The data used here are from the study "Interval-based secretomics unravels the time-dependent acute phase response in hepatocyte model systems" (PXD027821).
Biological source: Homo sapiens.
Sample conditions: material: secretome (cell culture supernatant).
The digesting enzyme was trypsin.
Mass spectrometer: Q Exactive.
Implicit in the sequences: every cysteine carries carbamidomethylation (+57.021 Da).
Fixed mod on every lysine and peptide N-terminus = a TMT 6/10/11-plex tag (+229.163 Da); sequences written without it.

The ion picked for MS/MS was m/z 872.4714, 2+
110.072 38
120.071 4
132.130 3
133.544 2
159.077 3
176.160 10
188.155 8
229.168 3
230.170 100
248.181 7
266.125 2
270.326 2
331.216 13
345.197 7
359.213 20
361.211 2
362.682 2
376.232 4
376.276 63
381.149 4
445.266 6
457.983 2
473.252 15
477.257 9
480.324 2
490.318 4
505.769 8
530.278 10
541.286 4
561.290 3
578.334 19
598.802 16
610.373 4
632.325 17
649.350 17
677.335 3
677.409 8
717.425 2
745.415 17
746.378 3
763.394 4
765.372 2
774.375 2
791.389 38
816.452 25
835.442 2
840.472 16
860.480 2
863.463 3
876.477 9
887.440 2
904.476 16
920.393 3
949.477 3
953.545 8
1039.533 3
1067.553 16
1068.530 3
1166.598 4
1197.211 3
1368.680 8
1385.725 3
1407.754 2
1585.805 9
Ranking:
1) ENGFNIYVSDK (prob. 99%)
PTMs: only the fixed ones
Formula: C73[13C]8H124N16[15N]2O24
Monoisotopic mass: 1742.9245 Da
Mass error: +2.2 ppm
Explained intensity: 62%
Cleavages seen: 9 of 10
Protein's organism: Homo sapiens
Observed mass: 1742.928 Da
Residues the ladder does not order: S9-D10
Peak labels: 230.170 is cleaved tag, 331.216 is a1+, 359.213 is b1+, 376.276 is y1+, 445.266 is a2+, 473.252 is b2+, 530.278 is b3+, 578.334 is y3+, 649.350 is a4+, 677.335 is b4+, 677.409 is y4+, 763.394 is a5+, 774.375 is b5-NH3+, 791.389 is b5+, 840.472 is y5+, 863.463 is p-H2O++, 876.477 is a6+, 887.440 is b6-NH3+, 904.476 is b6+, 953.545 is y6+, 1067.553 is b7+, 1166.598 is b8+, 1368.680 is b10+, 1385.725 is y10+